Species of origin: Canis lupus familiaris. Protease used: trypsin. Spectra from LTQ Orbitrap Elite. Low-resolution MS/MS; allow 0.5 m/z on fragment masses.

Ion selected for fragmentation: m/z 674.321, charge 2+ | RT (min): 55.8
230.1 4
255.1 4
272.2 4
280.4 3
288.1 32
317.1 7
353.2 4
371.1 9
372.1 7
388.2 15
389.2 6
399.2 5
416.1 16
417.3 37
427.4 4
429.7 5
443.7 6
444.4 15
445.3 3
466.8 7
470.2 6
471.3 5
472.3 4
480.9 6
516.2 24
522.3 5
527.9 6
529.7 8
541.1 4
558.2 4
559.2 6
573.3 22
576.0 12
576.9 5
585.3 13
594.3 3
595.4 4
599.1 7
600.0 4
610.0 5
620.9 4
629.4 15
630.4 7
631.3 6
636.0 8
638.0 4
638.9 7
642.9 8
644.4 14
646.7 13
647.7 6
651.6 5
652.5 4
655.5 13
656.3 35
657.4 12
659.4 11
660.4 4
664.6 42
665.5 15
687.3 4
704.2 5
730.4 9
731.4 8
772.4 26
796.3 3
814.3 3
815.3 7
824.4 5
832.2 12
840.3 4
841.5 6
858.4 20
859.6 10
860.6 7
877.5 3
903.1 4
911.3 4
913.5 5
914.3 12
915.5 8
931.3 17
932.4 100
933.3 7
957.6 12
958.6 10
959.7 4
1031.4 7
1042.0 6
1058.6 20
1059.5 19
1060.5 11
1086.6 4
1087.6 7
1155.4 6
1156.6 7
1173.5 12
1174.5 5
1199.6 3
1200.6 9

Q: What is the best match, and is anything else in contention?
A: SDNVC[Carbamidomethyl]QQVELR
Est. probability: 99%

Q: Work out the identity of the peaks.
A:
- 288.1: y2
- 417.3: y3
- 516.2: y4
- 644.4: y5
- 772.4: y6
- 932.4: y7
- 1031.4: y8
- 573.3: y9 2+
- 317.1: b3
- 416.1: b4
- 576.0: b5
- 704.2: b6
- 832.2: b7
- 931.3: b8
- 1173.5: b10
- 558.2: b5-H2O
- 559.2: b5-NH3
- 687.3: b6-NH3
- 814.3: b7-H2O
- 815.3: b7-NH3
- 914.3: b8-NH3
- 1155.4: b10-H2O
- 388.2: a4
- 576.9: b5 M+1
- 933.3: y7 M+1
- 1174.5: b10 M+1

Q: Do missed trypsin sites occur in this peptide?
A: No.

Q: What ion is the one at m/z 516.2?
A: The peak at m/z 516.2 is assigned to y4, which represents the last 4 residues (VELR), charge 1+.